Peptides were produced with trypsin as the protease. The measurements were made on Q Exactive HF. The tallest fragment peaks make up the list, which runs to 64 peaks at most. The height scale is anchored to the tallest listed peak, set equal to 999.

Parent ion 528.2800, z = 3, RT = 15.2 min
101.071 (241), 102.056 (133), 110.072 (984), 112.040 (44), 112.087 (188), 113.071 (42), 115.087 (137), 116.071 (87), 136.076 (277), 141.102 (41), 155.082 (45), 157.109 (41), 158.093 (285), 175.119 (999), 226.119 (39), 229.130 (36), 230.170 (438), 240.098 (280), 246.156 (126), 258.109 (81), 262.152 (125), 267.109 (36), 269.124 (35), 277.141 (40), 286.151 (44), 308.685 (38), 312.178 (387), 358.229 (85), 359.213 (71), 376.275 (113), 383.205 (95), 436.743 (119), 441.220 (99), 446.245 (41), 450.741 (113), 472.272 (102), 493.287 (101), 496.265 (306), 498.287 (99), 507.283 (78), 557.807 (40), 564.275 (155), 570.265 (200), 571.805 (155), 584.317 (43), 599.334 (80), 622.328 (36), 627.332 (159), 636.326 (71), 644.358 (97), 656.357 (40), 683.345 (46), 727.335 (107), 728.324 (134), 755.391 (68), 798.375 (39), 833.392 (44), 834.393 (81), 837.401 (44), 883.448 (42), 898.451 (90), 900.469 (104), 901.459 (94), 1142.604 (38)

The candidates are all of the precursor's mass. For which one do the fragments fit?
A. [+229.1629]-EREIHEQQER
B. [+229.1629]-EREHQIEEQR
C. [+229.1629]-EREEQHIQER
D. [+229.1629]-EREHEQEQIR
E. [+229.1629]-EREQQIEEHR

[+229.1629]-EREQQIEEHR, listed as E. Matches among the b and y ions: 3 for A, 3 for B, 4 for C, 3 for D and 13 for E.

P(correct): 0.99
Explained peaks:
- 101.071: imm Q
- 102.056: imm E
- 110.072: imm H
- 112.087: imm R-NH3
- 157.109: y1-H2O
- 158.093: y1-NH3
- 175.119: y1
- 230.170: intact tag
- 240.098: internal EQ-H2O
- 258.109: internal EQ
- 267.109: internal EH
- 286.151: internal RE
- 312.178: y2
- 359.213: b1
- 441.220: y3
- 450.741: b5²⁺
- 498.287: b2-NH3
- 507.283: b6²⁺
- 570.265: y4
- 571.805: b7²⁺
- 627.332: b3-NH3
- 636.326: b8²⁺
- 644.358: b3
- 683.345: y5
- 755.391: b4-NH3
- 883.448: b5-NH3
- 900.469: b5
- 1142.604: b7